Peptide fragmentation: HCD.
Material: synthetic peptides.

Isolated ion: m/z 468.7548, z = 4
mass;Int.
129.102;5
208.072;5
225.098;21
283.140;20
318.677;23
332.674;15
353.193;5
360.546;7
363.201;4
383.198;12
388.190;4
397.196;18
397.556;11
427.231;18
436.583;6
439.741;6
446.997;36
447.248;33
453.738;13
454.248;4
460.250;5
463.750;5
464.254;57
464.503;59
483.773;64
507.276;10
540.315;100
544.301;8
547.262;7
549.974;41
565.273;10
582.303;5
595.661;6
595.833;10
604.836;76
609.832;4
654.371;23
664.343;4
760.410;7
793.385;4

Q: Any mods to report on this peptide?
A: No reportable modification.

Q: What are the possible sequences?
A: SHKPDVELIQHRAWR
ID confidence: 99%
Other candidates: none found

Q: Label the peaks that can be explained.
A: 363.201 y5++, 427.231 y6++, 483.773 y7++, 540.315 y8++, 360.546 y8+++, 604.836 y9++, 654.371 y10++, 436.583 y10+++, 760.410 y12++, 507.276 y12+++, 549.974 y13+++, 595.661 y14+++, 446.997 y14++++, 225.098 b2, 353.193 b3, 565.273 b5, 283.140 b5++, 664.343 b6, 332.674 b6++, 793.385 b7, 397.196 b7++, 453.738 b8++, 595.833 y9-H2O++, 547.262 b5-H2O, 388.190 b7-H2O++, 464.254 p-H2O++++, 464.503 p-NH3++++, 447.248 y14++++ 13C